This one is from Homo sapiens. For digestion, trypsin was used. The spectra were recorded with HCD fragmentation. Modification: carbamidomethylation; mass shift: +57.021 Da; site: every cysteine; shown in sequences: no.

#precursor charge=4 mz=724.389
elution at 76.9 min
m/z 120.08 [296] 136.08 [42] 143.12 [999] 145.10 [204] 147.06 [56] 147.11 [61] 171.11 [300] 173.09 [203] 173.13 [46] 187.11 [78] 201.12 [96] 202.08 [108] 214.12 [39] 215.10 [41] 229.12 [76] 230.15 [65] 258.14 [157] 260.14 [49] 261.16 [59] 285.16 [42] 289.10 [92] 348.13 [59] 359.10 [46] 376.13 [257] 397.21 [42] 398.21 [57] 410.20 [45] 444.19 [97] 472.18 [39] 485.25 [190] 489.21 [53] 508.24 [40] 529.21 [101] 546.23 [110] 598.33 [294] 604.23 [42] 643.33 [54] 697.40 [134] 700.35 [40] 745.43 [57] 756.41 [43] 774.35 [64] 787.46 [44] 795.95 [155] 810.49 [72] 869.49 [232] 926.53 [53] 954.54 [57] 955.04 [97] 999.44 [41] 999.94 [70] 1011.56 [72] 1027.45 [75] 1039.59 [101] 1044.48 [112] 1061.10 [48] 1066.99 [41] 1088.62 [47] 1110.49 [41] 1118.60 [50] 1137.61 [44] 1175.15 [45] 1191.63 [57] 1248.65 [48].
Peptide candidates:
#1 (+43.01)-GISNMLDVNGLFTLSHITQLVLSHNK: 99%
Chemical formula: C127H208N36O39S; Matched intensity: 40%; Protein: Ras suppressor protein 1 (RSU1, Q15404); Location: 26-51; Species: Homo sapiens; Measured neutral mass: 2893.527 Da; Residues whose order the peaks leave open: G1-I2, S3-M5, L14-I17, T18-Q19
Assigned peaks: F immonium (120.08); y1+ (147.11); b2+ (214.12); y2+ (261.16); internal-NGL (285.16); y3+ (398.21); y4+ (485.25); b5-NH3+ (529.21); b5+ (546.23); y5+ (598.33); y6+ (697.40); y13++ (745.43); b7+ (774.35); y14++ (795.95); y7+ (810.49); y15++ (869.49); y17++ (954.54); y17++ 13C (955.04); y18++ (1011.56); b10-NH3+ (1027.45); y9+ (1039.59); b10+ (1044.48); y19++ (1061.10); y20++ (1118.60); y21++ (1175.15)